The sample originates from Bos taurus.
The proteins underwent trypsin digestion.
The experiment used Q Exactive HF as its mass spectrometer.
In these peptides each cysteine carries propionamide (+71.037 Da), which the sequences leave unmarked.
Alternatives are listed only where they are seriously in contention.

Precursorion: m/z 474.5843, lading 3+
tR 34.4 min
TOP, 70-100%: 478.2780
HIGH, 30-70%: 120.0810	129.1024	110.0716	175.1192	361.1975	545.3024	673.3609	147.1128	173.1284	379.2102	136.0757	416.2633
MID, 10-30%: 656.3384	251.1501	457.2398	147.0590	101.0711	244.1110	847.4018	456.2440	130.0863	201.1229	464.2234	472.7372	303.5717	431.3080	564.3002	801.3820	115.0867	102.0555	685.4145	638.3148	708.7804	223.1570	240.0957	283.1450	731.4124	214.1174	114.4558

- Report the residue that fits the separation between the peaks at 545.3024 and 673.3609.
  They sit 128.0585 apart, and that matches glutamine (Q) (residue mass 128.0586).

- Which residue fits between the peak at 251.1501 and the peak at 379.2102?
  The peaks are 128.0601 apart, matching glutamine (Q) with residue mass 128.0586.

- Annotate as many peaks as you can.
  Q immonium (101.07) | E immonium (102.06) | H immonium (110.07) | y1 (175.12) | a2 (223.16) | b2 (251.15) | b3-H2O (361.20) | b3 (379.21) | y3 (416.26) | y7-NH3++ (464.22) | y7++ (472.74) | b4 (478.28) | y4 (545.30) | y5-NH3 (656.34) | y5 (673.36) | y6 (847.40)

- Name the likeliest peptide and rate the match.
  HLQVPCQELQR 0.99

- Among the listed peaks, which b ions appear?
  b2, b3 and b4.

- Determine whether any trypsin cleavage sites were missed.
  None.

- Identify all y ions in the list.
  y1, y3, y4, y5, y6 and y7.